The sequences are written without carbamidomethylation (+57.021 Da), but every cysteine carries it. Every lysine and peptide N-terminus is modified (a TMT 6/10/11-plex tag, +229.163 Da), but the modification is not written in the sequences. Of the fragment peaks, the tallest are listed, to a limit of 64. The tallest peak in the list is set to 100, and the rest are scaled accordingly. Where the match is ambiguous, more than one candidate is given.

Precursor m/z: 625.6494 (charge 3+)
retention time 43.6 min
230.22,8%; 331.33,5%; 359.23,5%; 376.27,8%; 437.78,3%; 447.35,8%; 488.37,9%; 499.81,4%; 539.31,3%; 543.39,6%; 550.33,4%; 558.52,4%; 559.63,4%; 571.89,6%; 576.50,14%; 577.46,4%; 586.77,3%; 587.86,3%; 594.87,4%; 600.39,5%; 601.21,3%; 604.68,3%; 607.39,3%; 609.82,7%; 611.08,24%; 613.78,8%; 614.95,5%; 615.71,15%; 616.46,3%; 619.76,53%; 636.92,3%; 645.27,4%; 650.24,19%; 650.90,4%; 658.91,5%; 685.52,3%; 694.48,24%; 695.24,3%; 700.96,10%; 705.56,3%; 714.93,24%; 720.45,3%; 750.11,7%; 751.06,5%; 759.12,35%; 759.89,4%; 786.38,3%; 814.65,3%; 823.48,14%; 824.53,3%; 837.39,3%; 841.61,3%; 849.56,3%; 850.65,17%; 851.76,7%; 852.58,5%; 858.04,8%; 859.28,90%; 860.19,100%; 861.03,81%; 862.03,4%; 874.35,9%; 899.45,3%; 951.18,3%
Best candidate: EEASGSSVTAEEAK with a sodium ion in place of a proton (+21.982 Da); the site is not settled
Confidence: high, 90%
Next best: none in contention
Protein match: X-ray repair cross-complementing protein 5 (XRCC5, P13010)
Residues: 689-702
Neutral mass: 1873.926 Da
Annotation: 376.27 -> y1 +K; 447.35 -> y2 +A; 576.50 -> y3 +E; 899.45 -> y6 +TAE(na); 499.81 -> y7^2 +V; 543.39 -> y8^2 +S; 615.71 -> y10^2 +GS; 658.91 -> y11^2 +S; 694.48 -> y12^2 +A; 759.12 -> y13^2 +E; 359.23 -> b1 +E; 488.37 -> b2 +E; 714.93 -> b12^2; 331.33 -> a1; 619.76 -> precursor-H2O^3; 577.46 -> y3+i

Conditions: Organism(s): Homo sapiens. Enzymatic digestion was performed using trypsin. Mass spectrometer: Orbitrap Fusion Lumos. Fragmentation method: CID. The fragment scans are low resolution (about ±0.5 m/z).